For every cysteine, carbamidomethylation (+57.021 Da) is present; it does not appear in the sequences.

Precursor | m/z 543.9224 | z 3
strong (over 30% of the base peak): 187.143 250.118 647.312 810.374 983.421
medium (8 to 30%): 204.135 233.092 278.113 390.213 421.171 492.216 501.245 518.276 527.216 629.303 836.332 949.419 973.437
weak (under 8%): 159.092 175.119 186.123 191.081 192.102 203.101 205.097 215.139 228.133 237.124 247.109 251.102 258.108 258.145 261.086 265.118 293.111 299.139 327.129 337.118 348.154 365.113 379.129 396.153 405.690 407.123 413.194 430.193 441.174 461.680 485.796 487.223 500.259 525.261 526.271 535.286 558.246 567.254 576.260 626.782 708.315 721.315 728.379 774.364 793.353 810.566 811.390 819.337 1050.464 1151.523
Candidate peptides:
1. TIYTTTLDYNCHK 0.99
Formula: C71H108N18O24S
Theoretical neutral mass: 1628.7505 Da
Explained intensity: 17%
Backbone bonds with an ion: 8 of 12
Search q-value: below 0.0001
Fragment ions: 187.143 = a2, 215.139 = b2, 558.246 = y4, 567.254 = y9-H2O 2+, 576.260 = y9 2+, 626.782 = y10 2+, 708.315 = y11 2+, 721.315 = y5, 836.332 = y6, 949.419 = y7, 1050.464 = y8, 1151.523 = y9
Another precursor seems to contribute: NYYEQWGK (2+, m/z 544.24): 204.135 = y2, 278.113 = b2, 390.213 = y3, 441.174 = b3, 647.312 = y5, 810.374 = y6, 973.437 = y7

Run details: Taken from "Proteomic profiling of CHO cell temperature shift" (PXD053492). This sample is of Cricetulus griseus origin. Recorded for this sample: strain: CHO-K1 (monoclonal antibody producing); material: cells; medium: SFM-II; treatment: temperature shift to 31 °C. Protein digestion was performed with trypsin. Acquisition details: instrument Orbitrap Eclipse, fragmentation HCD.